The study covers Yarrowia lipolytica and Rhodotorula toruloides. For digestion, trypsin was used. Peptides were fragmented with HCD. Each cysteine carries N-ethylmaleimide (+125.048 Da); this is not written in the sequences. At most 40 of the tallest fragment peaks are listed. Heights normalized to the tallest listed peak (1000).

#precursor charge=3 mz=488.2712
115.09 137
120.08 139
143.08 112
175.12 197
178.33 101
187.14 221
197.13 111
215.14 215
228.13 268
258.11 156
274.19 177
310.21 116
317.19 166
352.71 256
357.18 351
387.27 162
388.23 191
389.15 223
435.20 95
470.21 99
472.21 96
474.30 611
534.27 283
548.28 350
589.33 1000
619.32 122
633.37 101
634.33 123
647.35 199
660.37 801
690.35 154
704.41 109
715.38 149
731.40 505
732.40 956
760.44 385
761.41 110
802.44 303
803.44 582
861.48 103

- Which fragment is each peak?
  115.09 [internal AA-CO], 143.08 [internal AA], 175.12 [y1], 258.11 [internal AAD], 274.19 [y2], 387.27 [y3], 435.20 [b3], 474.30 [y4], 548.28 [b4], 589.33 [y5], 660.37 [y6], 704.41 [a6], 715.38 [b6-NH3], 731.40 [y7], 732.40 [b6], 802.44 [y8], 803.44 [b7]

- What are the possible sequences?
  YRDLLAAADSIVR [confident, 99%]

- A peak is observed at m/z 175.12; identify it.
  At m/z 175.12 the ion is y1, which denotes the last residue (R), charge 1+.

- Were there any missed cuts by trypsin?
  1: after R2.